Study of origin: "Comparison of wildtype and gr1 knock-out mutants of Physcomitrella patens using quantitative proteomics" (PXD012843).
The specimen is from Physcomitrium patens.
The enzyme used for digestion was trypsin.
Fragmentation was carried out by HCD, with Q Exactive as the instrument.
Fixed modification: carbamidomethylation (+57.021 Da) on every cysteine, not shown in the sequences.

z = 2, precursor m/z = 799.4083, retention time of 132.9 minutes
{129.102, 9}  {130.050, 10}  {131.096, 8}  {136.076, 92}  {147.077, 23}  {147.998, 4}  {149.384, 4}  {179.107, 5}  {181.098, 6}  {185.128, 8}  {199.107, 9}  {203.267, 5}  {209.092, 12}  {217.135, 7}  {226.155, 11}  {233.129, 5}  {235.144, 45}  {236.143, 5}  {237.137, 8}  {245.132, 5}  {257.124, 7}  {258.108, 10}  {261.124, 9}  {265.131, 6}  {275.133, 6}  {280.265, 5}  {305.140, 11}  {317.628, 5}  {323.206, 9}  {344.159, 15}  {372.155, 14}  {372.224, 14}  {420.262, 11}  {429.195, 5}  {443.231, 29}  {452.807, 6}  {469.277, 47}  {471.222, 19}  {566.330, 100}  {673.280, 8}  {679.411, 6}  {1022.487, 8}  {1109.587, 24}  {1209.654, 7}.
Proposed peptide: EPYVSDLDLPPPKQ
P(correct): 90%
Other contenders: none in contention
PTMs: none
Formula: C73H112N16O24
Calculated monoisotopic mass: 1596.8035 Da
Precursor mass error: -0.9 ppm
Explained intensity: 64%
Protein: LHC-related protein (LOC112288898, A0A7I4A6J8)
Location: 219-232
Taxon: Physcomitrium patens
Neutral mass: 1596.802 Da
Ion assignments: {"y1": 147.077, "y3": 372.224, "y4": 469.277, "y5": 566.330, "y6": 679.411, "y10": 1109.587, "y1-NH3": 130.050, "b2-H2O": 209.092, "b3-H2O": 372.155, "b4-H2O": 471.222, "b6-H2O": 673.280, "a2": 199.107, "int PK": 226.155, "int PY-CO": 233.129, "int PY": 261.124, "int PPK": 323.206, "int PPPK": 420.262, "immonium Y": 136.076}